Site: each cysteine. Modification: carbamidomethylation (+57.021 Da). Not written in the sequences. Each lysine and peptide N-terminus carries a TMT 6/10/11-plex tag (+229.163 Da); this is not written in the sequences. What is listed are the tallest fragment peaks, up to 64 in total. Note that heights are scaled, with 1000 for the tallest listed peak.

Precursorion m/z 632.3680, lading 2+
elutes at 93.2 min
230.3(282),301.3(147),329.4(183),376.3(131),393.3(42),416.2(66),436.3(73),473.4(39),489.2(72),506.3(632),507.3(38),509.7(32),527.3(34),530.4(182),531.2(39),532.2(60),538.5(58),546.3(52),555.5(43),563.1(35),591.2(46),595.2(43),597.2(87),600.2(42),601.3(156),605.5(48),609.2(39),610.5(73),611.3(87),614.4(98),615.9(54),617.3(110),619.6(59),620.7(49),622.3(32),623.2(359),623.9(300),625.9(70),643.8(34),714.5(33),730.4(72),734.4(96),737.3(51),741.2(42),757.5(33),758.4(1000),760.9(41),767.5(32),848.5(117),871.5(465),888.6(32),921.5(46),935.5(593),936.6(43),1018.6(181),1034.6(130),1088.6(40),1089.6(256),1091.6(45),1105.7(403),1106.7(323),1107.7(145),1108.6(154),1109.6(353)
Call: VSNVEIFAR, confident, 99%
Theoretical neutral mass: 1262.7186 Da
Error: +2.3 ppm
Intensity explained: 52%
Backbone bonds with an ion: 7 of 8
Source protein: Ion-transporting P-type ATPase (PAPYR_7381, A0ABQ8UD79)
Protein positions: 702-710
Organism: Paratrimastix pyriformis
Precursor neutral mass: 1262.721 Da
Peak identities:
a1: 301.3
b1: 329.4
y3: 393.3
b2: 416.2
y4: 506.3
y4 isotope: 507.3
b3: 530.4
b3 isotope: 531.2
y5-H2O: 617.3
p-H2O 2+: 623.2
y6: 734.4
b5: 758.4
y7: 848.5
b6: 871.5
y8: 935.5
y8 isotope: 936.6
b7: 1018.6
b8: 1089.6

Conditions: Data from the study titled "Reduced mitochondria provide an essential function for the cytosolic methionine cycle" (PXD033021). Source species: Paratrimastix pyriformis. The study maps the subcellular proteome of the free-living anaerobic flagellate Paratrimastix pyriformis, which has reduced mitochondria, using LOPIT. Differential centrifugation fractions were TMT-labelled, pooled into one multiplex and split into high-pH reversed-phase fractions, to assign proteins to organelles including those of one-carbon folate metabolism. Conditions of this sample: material: cells; tmt channels: differential centrifugation subcellular fractions (LOPIT). The peptides result from digestion with trypsin. Instrument: Orbitrap Fusion, CID. Fragment tolerance: 0.5 m/z.